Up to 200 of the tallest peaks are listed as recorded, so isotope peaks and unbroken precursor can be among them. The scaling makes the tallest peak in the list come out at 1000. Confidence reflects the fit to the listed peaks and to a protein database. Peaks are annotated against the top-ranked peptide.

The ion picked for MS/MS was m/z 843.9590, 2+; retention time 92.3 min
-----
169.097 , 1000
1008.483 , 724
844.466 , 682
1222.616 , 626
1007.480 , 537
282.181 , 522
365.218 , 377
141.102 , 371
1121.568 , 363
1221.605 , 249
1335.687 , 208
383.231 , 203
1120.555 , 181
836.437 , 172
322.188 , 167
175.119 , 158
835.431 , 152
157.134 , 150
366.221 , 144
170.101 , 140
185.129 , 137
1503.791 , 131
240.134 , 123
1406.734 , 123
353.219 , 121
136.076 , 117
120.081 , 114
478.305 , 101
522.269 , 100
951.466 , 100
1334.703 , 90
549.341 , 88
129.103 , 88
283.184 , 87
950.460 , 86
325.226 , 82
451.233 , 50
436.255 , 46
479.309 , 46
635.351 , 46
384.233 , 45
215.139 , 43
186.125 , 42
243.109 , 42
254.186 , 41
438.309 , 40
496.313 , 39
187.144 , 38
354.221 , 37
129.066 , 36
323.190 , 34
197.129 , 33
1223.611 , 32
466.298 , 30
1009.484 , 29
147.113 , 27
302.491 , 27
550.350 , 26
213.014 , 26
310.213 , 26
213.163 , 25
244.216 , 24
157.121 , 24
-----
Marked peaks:
| m/z | ion |
|---|---|
| 120.081 | imm(F) |
| 157.134 | a2 |
| 175.119 | y1 |
| 185.129 | b2 |
| 240.134 | int APA |
| 254.186 | a3 |
| 282.181 | b3 |
| 283.184 | b3 iso1 |
| 322.188 | y2 |
| 323.190 | y2 iso1 |
| 325.226 | a4 |
| 353.219 | b4 |
| 354.221 | b4 iso1 |
| 383.231 | int PALT |
| 384.233 | int PALT iso1 |
| 438.309 | a5 |
| 451.233 | y3 |
| 466.298 | b5 |
| 496.313 | int PALTI |
| 522.269 | y4 |
| 549.341 | b6-H2O |
| 550.350 | b6-H2O iso1 |
| 635.351 | y5 |
| 835.431 | y7 |
| 950.460 | y8 |
| 951.466 | y8 iso1 |
| 1007.480 | y9 |
| 1120.555 | y10 |
| 1221.605 | y11 |
| 1334.703 | y12 |
Call: IAPALTIGDAELAEFR 0.99
PTMs: none; Elemental formula: C76H123N19O24; Calculated monoisotopic mass: 1685.8988 Da; Precursor error: +2.7 ppm; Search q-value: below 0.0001; Residues the ladder does not order: I1-A2, A10-E11

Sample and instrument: Source species: Microbacterium sp. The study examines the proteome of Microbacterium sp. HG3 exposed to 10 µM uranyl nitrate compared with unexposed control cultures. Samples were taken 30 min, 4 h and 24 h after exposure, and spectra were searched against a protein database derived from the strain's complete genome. Sample conditions: strain: HG3. The protease used was trypsin. Spectra from Q Exactive HF.